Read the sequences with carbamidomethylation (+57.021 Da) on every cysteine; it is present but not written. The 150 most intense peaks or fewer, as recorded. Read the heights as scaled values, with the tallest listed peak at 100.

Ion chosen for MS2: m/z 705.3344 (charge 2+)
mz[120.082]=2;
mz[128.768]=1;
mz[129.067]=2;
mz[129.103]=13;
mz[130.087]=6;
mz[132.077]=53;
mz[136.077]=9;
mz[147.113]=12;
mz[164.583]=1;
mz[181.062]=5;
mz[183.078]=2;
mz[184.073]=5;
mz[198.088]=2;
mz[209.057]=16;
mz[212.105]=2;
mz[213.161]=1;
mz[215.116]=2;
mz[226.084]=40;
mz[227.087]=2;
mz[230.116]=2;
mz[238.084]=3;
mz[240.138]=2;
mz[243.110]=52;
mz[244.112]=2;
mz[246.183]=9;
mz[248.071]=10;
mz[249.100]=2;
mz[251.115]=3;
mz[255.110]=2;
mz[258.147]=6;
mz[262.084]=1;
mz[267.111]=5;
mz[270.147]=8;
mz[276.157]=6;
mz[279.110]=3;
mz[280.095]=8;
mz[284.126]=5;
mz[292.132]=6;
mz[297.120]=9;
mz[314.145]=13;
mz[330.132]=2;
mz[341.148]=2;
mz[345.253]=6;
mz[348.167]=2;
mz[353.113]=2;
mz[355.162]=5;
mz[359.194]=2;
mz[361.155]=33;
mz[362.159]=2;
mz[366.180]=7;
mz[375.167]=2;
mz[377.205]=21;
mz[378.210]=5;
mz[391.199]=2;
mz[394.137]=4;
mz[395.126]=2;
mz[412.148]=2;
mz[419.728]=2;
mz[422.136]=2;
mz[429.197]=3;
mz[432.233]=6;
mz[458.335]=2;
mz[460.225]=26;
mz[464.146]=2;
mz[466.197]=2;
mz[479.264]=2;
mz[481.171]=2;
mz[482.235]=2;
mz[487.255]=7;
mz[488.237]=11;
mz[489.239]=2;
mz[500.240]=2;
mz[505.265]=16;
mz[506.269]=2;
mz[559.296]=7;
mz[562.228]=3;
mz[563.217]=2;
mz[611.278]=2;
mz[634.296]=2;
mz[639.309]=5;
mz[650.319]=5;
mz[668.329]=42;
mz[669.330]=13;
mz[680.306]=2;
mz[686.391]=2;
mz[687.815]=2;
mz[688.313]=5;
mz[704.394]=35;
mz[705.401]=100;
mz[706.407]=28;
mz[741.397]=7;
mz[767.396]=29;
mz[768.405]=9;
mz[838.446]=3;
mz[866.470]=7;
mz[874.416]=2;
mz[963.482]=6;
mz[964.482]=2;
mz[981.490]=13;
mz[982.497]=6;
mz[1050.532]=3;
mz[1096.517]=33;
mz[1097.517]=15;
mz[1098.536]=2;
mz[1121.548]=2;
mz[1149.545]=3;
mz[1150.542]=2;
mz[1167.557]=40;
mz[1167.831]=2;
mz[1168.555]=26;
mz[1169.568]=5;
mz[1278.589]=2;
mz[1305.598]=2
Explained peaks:
mz,ion
147.113,y(1)
276.157,y(2)
377.205,y(3)
505.265,y(4)
668.329,y(5)
767.396,y(6)
866.470,y(7)
981.490,y(8)
1096.517,y(9)
1167.557,y(10)
243.110,b(2)
314.145,b(3)
129.103,y(1)-H2O
130.087,y(1)-NH3
258.147,y(2)-H2O
359.194,y(3)-H2O
487.255,y(4)-H2O
488.237,y(4)-NH3
650.319,y(5)-H2O
963.482,y(8)-H2O
1149.545,y(10)-H2O
1278.589,y(11)-NH3
639.309,y(11)-H2O++
226.084,b(2)-NH3
297.120,b(3)-NH3
412.148,b(4)-NH3
215.116,a(2)
212.105,internal QT-H2O
230.116,internal QT
292.132,internal YQ
330.132,internal DS(fo)V
391.199,internal VYQ
429.197,internal DS(fo)VV
136.077,imm. Y
227.087,b(2)-NH3 M+1
244.112,b(2) M+1
378.210,y(3) M+1
489.239,y(4)-NH3 M+1
506.269,y(4) M+1
669.330,y(5) M+1
768.405,y(6) M+1
964.482,y(8)-H2O M+1
982.497,y(8) M+1
1097.517,y(9) M+1
1150.542,y(10)-H2O M+1
1168.555,y(10) M+1
1169.568,y(10) M+2
Call: NQADS(fo)VVYQTEK (0.90)
PTMs: formylation on S5
Monoisotopic mass: 1408.6470 Da
Mass error: +5.1 ppm
Matched intensity: 52%
Cleavages seen: 10 of 11
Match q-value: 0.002
Residues the ladder does not order: N1-Q2

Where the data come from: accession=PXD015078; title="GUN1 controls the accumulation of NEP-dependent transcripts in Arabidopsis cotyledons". This one is from Arabidopsis thaliana. Soluble proteins from ground 6 DAS seedlings in HEPES buffer, short SDS-PAGE, in-gel trypsin digestion; nanoLC on a 40 cm C18 column, 60 min gradient, Q Exactive HF DDA (top 30). Sample conditions: strain: Col-0; genotype: wild type; material: seedlings (cotyledons); treatment: lincomycin; time: 6 days after sowing; extract: soluble protein fraction. Enzymatic digestion was performed using trypsin.